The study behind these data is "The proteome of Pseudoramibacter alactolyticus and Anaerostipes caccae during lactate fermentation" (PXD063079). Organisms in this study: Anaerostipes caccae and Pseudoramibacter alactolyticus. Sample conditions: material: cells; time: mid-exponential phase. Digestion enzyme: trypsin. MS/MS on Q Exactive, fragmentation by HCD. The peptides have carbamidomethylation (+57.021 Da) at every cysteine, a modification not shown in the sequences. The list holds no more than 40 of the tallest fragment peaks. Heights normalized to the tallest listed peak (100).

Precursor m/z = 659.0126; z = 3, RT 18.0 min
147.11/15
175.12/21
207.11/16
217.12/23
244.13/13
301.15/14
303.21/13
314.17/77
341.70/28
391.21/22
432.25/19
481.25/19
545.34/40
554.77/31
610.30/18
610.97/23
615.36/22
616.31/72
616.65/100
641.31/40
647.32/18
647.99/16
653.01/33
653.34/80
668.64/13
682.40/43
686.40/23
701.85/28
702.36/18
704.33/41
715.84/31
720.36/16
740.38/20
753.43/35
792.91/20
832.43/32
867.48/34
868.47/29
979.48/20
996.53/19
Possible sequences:
1. SFRPSEKFENAHIERK, 99%
Modified residues: none
Theoretical neutral mass: 1974.0072 Da
Precursor error: +4.5 ppm
Source protein: Elongation factor P (efp, B0MDT4)
Location: 53-68
Taxon: Anaerostipes caccae
Observed mass: 1974.016 Da
Residues whose order the peaks leave open: S1-R3, P4-E6
Assigned peaks:
147.11: y1+
207.11: a2+
303.21: y2+
341.70: y5++
391.21: b3+
432.25: y3+
481.25: b8-H2O++
545.34: y4+
554.77: b9++
647.32: b11++
653.01: precursor-H2O+++
653.34: precursor-NH3+++
682.40: y5+
704.33: b6+
715.84: b12++
753.43: y6+
792.91: y13++
832.43: b7+
867.48: y7+
979.48: b8+
996.53: y8+